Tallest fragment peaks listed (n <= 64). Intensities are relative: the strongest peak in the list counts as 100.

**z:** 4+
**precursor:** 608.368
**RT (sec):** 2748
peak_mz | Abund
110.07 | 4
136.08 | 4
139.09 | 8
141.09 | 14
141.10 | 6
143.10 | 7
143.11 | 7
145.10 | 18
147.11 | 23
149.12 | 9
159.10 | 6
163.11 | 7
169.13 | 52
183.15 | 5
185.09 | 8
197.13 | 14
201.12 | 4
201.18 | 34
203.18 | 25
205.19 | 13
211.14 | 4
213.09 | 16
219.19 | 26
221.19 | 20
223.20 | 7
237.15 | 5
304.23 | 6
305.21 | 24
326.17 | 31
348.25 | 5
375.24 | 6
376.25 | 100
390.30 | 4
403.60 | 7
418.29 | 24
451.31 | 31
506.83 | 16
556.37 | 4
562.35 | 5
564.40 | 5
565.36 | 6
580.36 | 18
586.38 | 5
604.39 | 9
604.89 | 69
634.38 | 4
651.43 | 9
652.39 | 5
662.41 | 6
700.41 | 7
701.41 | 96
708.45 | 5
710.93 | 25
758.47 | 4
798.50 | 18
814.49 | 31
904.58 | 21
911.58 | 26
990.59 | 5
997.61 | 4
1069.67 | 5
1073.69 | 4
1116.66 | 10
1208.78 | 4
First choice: [iTRAQ8plex]-APLDIPVPDPVK[iTRAQ8plex]EK[iTRAQ8plex]
Estimated probability: 99%
Mods: an iTRAQ 8-plex tag on the N-terminus, an iTRAQ 8-plex tag on K12 and an iTRAQ 8-plex tag on K14
Monoisotopic mass: 2429.4662 Da
Matched intensity: 58%
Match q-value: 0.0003
Taxon: Capra hircus
Precursor neutral mass: 2429.443 Da
Order taken from the database: P2-L3, P6-V7
Peak labels:
169.13	int PV-CO
183.15	int PL-CO
185.09	int PD-CO
197.13	int PV
211.14	int PL
213.09	int PD
305.21	cleaved tag
326.17	int PLD
348.25	a1
376.25	b1
403.60	y5^3+
451.31	y1
506.83	y3^2+
556.37	y4^2+
562.35	y2-H2O
580.36	y2
586.38	b3
604.89	y5^2+
662.41	y6^2+
701.41	b4
710.93	y7^2+
814.49	b5
990.59	b13^2+
1208.78	y5

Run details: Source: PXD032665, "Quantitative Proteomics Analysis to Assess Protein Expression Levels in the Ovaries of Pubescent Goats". organism=Capra hircus. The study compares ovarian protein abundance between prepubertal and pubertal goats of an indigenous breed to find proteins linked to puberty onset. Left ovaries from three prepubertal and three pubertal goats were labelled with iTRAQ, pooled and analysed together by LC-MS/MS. Sample conditions: strain: Anhui white goat; material: ovary; itraq mix: prepubertal and pubertal ovaries. Proteins were proteolysed with trypsin. Data acquired on Q Exactive HF.